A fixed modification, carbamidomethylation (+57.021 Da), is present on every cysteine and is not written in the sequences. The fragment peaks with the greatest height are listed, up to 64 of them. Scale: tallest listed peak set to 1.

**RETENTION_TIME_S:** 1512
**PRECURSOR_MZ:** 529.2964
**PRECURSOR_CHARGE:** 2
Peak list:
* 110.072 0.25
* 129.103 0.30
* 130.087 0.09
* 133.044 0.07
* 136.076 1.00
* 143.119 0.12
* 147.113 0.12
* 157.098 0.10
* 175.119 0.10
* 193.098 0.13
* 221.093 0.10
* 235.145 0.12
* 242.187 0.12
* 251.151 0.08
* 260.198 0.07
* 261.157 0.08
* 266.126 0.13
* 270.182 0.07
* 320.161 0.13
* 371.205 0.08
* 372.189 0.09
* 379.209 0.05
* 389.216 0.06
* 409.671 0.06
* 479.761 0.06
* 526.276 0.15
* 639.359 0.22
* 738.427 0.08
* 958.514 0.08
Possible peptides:
#1 VGYVLHQNK	0.99
Mods: none
Chemical formula: C48H76N14O13
Calculated mass: 1056.5716 Da
Error: +6.3 ppm
Bond coverage: 8 of 8
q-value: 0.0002
Observed mass: 1056.578 Da
Peak identities: {"Imm-Y": 136.08, "a2+": 129.10, "Imm-H": 110.07, "y5+": 639.36, "y4+": 526.28, "internal GY-CO": 193.10, "internal HQ": 266.13, "b3+": 320.16, "y1+": 147.11, "b2+": 157.10, "internal GY": 221.09, "y3-NH3+": 372.19, "y1-NH3+": 130.09, "y8+": 958.51, "y2+": 261.16, "y6+": 738.43, "internal LH": 251.15, "y3-H2O+": 371.21, "y8++": 479.76, "y3+": 389.22, "internal LHQ": 379.21}

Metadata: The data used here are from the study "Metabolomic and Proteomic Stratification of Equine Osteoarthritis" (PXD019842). The sample originates from Equus caballus. Conditions of this sample: material: synovial fluid; extract: ProteoMiner depleted. Proteolysis: trypsin. Which instrument? Q Exactive.